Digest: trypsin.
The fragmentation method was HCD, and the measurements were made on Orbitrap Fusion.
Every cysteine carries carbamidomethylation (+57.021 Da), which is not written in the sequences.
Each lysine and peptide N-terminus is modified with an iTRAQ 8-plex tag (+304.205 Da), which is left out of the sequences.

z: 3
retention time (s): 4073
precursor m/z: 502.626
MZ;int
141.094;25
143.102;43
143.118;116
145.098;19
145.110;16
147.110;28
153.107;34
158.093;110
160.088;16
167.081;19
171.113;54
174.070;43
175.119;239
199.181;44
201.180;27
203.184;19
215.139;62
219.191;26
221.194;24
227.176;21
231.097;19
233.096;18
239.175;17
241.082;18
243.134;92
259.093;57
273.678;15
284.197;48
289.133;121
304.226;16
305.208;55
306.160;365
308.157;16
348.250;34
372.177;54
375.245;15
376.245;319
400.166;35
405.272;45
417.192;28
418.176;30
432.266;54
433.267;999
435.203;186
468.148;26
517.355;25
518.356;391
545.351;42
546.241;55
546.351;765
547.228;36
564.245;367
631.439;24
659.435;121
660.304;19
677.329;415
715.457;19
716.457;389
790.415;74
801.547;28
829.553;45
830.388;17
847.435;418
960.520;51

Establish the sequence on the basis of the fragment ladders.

For the precursor at m/z 502.626 in charge state 3+, the neutral mass is 1504.856 Da.

y ladder (C-terminus first), start = water + proton (19.018):
y1 175.119: +156.101 = R
y2 306.160: +131.041 = M
y3 435.203: +129.043 = E
y4 564.245: +129.042 = E
y5 677.329: +113.084 = L/I
y6 790.415: +113.086 = L/I
y7 847.435: +57.020 = G
y8 960.520: +113.085 = L/I
Last y ion to whole peptide (MH+): 545.34 = possibly L/I + Q, after taking off the terminal +304.21

The b series goes from the N-terminus, and its starting value is a proton (1.007):
b? 433.267: +432.260 = possibly Q, or A + G, after taking off the terminal +304.21
b? 546.351: +113.084 = L/I
b? 659.435: +113.084 = L/I
b? 716.457: +57.022 = G
b? 829.553: +113.096 = L/I

Partial sequence: {432.260}LLGLLEEMR. Read L as L or I.

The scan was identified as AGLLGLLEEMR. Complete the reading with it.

(+304.21)-AG accounts for the 432.260 gap (calc. 432.264).
The peptide's calculated mass is 1504.859 Da.

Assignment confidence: 99%
Annotation: {"433.267": "b2", "546.351": "b3", "847.435": "y7", "677.329": "y5", "518.356": "a3", "716.457": "b5", "564.245": "y4", "306.160": "y2", "175.119": "y1", "435.203": "y3", "289.133": "y2-17", "659.435": "b4", "143.118": "int(GL-28)", "158.093": "y1-17", "243.134": "int(LE)", "790.415": "y6", "215.139": "int(LE-28)", "259.093": "int(EE)", "171.113": "int(GL)", "372.177": "int(LEE)", "960.520": "y8", "284.197": "int(GLL)", "405.272": "a2", "829.553": "b6", "199.181": "int(LL-28)", "418.176": "y3-17", "801.547": "a6", "417.192": "y3-18", "227.176": "int(LL)", "660.304": "y5-17", "231.097": "int(EE-28)", "241.082": "int(EE-18)"}